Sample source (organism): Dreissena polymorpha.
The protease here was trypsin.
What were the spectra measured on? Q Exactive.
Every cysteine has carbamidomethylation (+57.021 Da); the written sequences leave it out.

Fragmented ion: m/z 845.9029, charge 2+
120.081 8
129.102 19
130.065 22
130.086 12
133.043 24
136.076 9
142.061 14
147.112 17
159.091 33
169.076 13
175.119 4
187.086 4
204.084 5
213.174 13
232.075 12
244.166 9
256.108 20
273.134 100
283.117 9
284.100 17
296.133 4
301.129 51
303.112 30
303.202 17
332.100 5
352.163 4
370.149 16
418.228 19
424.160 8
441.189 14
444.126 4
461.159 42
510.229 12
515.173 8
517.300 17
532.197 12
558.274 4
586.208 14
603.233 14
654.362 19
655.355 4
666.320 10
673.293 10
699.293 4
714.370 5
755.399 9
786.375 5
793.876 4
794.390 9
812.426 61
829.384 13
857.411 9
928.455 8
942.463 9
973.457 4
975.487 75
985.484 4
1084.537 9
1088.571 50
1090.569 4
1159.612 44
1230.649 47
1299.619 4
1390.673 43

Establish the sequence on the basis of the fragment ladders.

The precursor's neutral mass is 1689.791 Da, given m/z 845.9029 and charge 2+.

The y-ion series, read from the C-terminus, with a start of 19.018 (water plus a proton):
y1 147.112: +128.094 = K
y 303.202: +156.090 = a gap that may be R, or G + V (this step gives no order)
y 418.228: +115.026 = D
y 517.300: +99.072 = V
y 654.362: +137.062 = H
y 755.399: +101.037 = T
y 812.426: +57.027 = G
y 975.487: +163.061 = Y
y 1088.571: +113.084 = L/I
y 1159.612: +71.041 = A
y 1230.649: +71.037 = A
y 1390.673: +160.024 = C(+57.02)
Difference between MH+ and the last y ion: 300.13 = a gap that may be H + Y, or N + W (this step gives no order)

b series, reading in from the N-terminus, initial value a proton (1.007):
b2 301.129: +300.122 = a gap that may be H + Y, or N + W (this step gives no order)
b3 461.159: +160.030 = C(+57.02)
b4 532.197: +71.038 = A
b5 603.233: +71.036 = A

What the steps support is [gap 300.122]CAALYGTHVD[gap 156.090]K; they leave the rest open. L stands for leucine or isoleucine, which have the same mass.

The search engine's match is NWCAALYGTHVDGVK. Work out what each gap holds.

NW accounts for the 300.122 gap (calc. 300.122).
GV accounts for the 156.090 gap (calc. 156.090).
The peptide's calculated mass is 1689.793 Da.

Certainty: 0.99
Interpreted peaks: 129.102: y1-H2O, 130.086: y1-NH3, 133.043: Imm-C(cam), 136.076: Imm-Y, 147.112: y1, 159.091: Imm-W, 232.075: int(CA), 273.134: a2, 283.117: b2-H2O, 284.100: b2-NH3, 296.133: int(GTH), 301.129: b2, 303.112: int(CAA), 303.202: y3, 352.163: int(HVD), 418.228: y4, 461.159: b3, 515.173: b4-NH3, 517.300: y5, 532.197: b4, 586.208: b5-NH3, 603.233: b5, 654.362: y6, 699.293: b6-NH3, 755.399: y7, 812.426: y8, 975.487: y9, 1088.571: y10, 1159.612: y11, 1230.649: y12, 1390.673: y13